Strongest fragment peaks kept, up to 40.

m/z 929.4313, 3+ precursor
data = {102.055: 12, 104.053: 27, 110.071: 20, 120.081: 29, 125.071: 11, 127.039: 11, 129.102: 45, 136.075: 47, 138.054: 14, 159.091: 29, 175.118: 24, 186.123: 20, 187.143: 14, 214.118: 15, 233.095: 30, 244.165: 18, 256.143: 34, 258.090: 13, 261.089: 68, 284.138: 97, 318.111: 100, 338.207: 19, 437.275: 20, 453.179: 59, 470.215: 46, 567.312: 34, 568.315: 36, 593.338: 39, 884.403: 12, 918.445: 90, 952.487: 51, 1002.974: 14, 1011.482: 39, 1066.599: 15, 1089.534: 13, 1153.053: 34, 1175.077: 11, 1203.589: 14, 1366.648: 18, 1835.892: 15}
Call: MEGYPWWPC(cam)LVYNHPFDGTFIR at M+1
Probability correct: 0.90
Alternatives: n/a
Modifications: carbamidomethylation on C9
Calculated monoisotopic mass: 2784.2617 Da
Bond coverage: 11 of 21
Protein match: DNA mismatch repair protein Msh6 (MSH6, P52701)
Organism: Homo sapiens
Precursor neutral mass: 2785.272 Da (M+1 peak)
Order taken from the database: M1-E2, P5-W6, P8-V11, P15-D17, G18-I21
Annotation: {"b3": 318.111, "int PW": 284.138, "y15++": 918.445, "b2": 261.089, "y8": 952.487, "immonium Y": 136.075, "int PWW": 470.215, "y5": 593.338, "y16++": 1011.482, "y18++": 1153.053, "int PW-CO": 256.143, "a2": 233.095, "immonium W": 159.091, "immonium F": 120.081, "immonium M": 104.053, "y1": 175.118, "immonium H": 110.071, "y11": 1366.648, "y15": 1835.892, "y10": 1203.589, "y16-NH3++": 1002.974, "y9": 1089.534, "int PC(cam)": 258.090, "immonium E": 102.055}

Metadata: The origin of the sample is Homo sapiens. The protein sample was treated with trypsin for digestion. Fragmentation was done with HCD.